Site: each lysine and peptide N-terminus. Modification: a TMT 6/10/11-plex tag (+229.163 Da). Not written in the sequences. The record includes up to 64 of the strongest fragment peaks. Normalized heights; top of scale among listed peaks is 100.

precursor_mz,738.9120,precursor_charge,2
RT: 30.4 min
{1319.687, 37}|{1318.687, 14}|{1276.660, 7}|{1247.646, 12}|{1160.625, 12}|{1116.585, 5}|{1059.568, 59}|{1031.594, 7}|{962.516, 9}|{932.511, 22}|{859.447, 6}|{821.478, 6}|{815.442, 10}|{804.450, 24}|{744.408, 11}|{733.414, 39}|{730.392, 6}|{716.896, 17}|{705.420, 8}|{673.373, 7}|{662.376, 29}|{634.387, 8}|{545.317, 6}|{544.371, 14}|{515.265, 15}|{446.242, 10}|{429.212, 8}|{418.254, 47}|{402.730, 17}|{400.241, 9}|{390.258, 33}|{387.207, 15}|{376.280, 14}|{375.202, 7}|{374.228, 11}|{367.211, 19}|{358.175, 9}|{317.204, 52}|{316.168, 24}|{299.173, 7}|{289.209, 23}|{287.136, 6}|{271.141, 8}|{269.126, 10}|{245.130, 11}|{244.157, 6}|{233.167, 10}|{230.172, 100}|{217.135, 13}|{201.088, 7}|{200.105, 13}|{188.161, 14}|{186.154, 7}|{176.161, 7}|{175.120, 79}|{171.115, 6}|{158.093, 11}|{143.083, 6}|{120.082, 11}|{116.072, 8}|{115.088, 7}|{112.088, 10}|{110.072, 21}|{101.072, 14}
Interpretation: STPFAAQVAAER
Assignment confidence: 99%
Not ruled out: nothing close
Theoretical neutral mass: 1475.7935 Da
Error: +10.8 ppm
Backbone bonds with an ion: 10 of 11
Measured neutral mass: 1475.809 Da
Order taken from the database: A10-E11
Fragment assignments:
- 101.07: imm Q
- 112.09: imm R-17
- 115.09: int. AA-28
- 120.08: imm F
- 143.08: int. AA
- 158.09: y_1-17
- 171.12: int. VA
- 175.12: y_1
- 200.11: int. AQ
- 201.09: int. AE
- 217.14: int. PF-28
- 230.17: cleaved tag
- 245.13: int. PF
- 271.14: int. AAQ
- 287.14: y_2-17
- 289.21: a_1
- 299.17: int. AQV
- 316.17: int. PFA
- 317.20: b_1
- 358.18: y_3-17
- 375.20: y_3
- 387.21: int. PFAA
- 390.26: a_2
- 400.24: b_2-18
- 418.25: b_2
- 429.21: y_4-17
- 446.24: y_4
- 515.27: int. PFAAQ
- 662.38: b_4
- 673.37: y_6
- 705.42: a_5
- 730.39: precursor-17(2+)
- 733.41: b_5
- 744.41: y_7
- 804.45: b_6
- 815.44: y_8
- 932.51: b_7
- 962.52: y_9
- 1059.57: y_10
- 1160.63: y_11

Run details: A single TMT-labelled proteomics run of an Erwinia sample, apparently testing acquisition settings (Top10 HCD, isolation width 2, stepped collision energy 45, 60 min gradient). The protease here was trypsin. Fragment ions were generated by HCD.